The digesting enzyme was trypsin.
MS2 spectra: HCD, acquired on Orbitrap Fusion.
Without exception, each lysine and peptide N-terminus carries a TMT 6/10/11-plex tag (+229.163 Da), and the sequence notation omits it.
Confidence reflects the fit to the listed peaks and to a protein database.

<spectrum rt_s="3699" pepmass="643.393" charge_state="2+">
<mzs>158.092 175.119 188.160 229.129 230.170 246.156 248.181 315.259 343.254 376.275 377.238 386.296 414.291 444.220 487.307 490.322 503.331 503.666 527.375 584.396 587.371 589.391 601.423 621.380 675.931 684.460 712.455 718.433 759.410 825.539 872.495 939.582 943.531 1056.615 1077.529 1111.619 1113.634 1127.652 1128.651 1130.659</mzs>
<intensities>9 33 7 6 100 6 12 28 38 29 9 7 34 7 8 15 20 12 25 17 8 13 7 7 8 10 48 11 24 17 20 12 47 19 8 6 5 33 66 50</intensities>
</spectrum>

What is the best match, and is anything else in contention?
LALGQLNTAR
Assignment confidence: 99%

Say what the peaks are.
y1-NH3 at 158.092, y1 at 175.119, y2-NH3 at 229.129, tag ion at 230.170, y2 at 246.156, a1 at 315.259, b1 at 343.254, a2 at 386.296, b2 at 414.291, y4-NH3 at 444.220, b3 at 527.375, b4 at 584.396, a5 at 684.460, b5 at 712.455, y7 at 759.410, b6 at 825.539, y8 at 872.495, b7 at 939.582, y9 at 943.531

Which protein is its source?
Nucleolar GTP-binding protein 1 (Non1, Q9V411), residues 94 to 103 (other genes whose proteins hold it: 1).

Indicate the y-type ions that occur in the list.
y1, y2, y7, y8 and y9.

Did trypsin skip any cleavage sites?
No, none.

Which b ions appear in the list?
b1, b2, b3, b4, b5, b6 and b7.